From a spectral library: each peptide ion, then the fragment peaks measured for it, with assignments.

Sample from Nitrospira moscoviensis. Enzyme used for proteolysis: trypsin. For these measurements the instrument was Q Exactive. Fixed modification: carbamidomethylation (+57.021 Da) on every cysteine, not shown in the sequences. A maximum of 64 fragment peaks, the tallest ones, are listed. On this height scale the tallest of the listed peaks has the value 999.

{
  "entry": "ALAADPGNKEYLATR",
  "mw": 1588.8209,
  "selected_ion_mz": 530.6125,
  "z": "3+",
  "peaks": [[110.071,230],[115.086,71,"int(AA-CO)"],[117.592,36],[120.080,127],[129.102,224],[130.064,64],[136.075,560,"Y immonium"],[143.080,124,"int(AA)"],[147.043,57],[147.111,69],[155.080,66,"int(PG)"],[157.096,75],[157.120,53],[157.133,999,"a2+"],[167.080,72],[175.118,195,"y1+"],[185.091,106,"int(DP-CO)"],[185.128,388,"b2+"],[187.070,35,"int(AD)"],[188.068,35],[213.086,37,"int(DP)"],[218.149,45],[219.147,58],[223.105,46],[226.117,35],[228.097,49],[233.091,164],[233.127,55],[243.144,37,"int(NK)"],[256.165,84,"b3+"],[258.107,88,"int(AAD)"],[261.086,58],[269.122,77,"int(PGN)"],[278.113,45],[301.047,38],[330.142,40],[347.203,115,"y3+"],[380.151,53],[380.193,35],[397.219,68,"int(PGNK)"],[402.234,45],[445.211,38],[460.287,104,"y4+"],[501.308,43],[502.311,56],[508.250,44],[518.267,36],[526.275,81,"y9++"],[565.300,44],[565.801,77,"y10-H2O++"],[566.295,170,"y10-NH3++"],[574.804,872,"y10++"],[623.346,195,"y5+"],[703.359,71,"y13++"],[703.858,83,"y13++ M+1"],[752.388,227,"y6+"],[824.942,40],[880.486,102,"y7+"],[898.476,42],[994.529,50,"y8+"],[1034.535,37,"y9-NH3+"],[1051.551,101,"y9+"],[1148.605,79,"y10+"],[1525.120,35]]
}
Est. probability: 0.99